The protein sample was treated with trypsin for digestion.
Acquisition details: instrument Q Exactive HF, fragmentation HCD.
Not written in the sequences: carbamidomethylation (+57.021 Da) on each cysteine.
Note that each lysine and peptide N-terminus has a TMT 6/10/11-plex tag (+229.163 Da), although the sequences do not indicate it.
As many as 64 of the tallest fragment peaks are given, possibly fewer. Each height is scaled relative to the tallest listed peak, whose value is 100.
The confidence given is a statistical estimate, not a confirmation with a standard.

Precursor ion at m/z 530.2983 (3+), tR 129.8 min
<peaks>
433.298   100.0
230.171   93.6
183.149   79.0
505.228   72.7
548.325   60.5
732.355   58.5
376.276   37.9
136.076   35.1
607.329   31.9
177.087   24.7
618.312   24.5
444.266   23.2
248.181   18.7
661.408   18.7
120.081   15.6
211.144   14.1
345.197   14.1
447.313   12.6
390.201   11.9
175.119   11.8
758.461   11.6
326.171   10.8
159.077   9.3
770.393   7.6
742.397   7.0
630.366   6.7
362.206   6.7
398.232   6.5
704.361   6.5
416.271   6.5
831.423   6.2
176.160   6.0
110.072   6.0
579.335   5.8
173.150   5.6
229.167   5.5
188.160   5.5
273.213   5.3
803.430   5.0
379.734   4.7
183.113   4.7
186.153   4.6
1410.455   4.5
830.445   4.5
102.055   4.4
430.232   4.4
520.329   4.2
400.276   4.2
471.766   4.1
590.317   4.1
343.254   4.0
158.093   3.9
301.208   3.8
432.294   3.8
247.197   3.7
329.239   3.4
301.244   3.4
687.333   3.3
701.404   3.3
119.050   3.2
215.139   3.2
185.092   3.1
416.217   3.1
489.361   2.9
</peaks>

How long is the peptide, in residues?
10 amino acid residues.

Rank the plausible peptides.
CDLNVPLDGK - 0.99

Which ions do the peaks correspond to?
[(376.28, "y1"), (433.30, "y2"), (548.33, "y3"), (661.41, "y4"), (758.46, "y5"), (379.73, "y5++"), (390.20, "b1"), (505.23, "b2"), (618.31, "b3"), (732.36, "b4"), (831.42, "b5"), (416.27, "y2-NH3"), (362.21, "a1"), (590.32, "a3"), (704.36, "a4"), (803.43, "a5"), (183.15, "int. PL-CO"), (211.14, "int. PL"), (326.17, "int. PLD"), (230.17, "intact tag")]

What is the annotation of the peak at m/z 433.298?
That peak, m/z 433.298, is y2: the last 2 residues (GK), charge 1+.